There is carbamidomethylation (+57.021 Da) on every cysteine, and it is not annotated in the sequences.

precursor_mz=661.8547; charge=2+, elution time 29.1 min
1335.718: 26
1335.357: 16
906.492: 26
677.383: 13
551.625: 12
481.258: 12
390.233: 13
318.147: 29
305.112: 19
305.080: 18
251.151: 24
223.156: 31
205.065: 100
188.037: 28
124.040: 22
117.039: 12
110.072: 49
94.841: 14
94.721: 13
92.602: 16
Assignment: GM(ox)IVQTLSSVGSK [0.90]
Backbone bonds with an ion: 5 of 12; Source protein: N-acetyltransferase domain-containing protein (SMACR_01258, A0A8S8ZUM6); Taxon: Sordaria macrospora; Precursor neutral mass: 1321.695 Da; Residues the ladder does not order: G1-M2, Q5-T6, L7-S9, V10-K13
Peak labels:
b(2): 205.065
b(3): 318.147
y(9): 906.492
y(7): 677.383
y(4): 390.233

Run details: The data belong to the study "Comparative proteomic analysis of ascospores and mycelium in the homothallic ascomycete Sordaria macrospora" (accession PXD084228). This sample is of Sordaria macrospora origin. The sample: genotype: wild type; medium: SWG medium. Digest: trypsin. The instrument in this experiment was Q Exactive HF; ions were fragmented by HCD.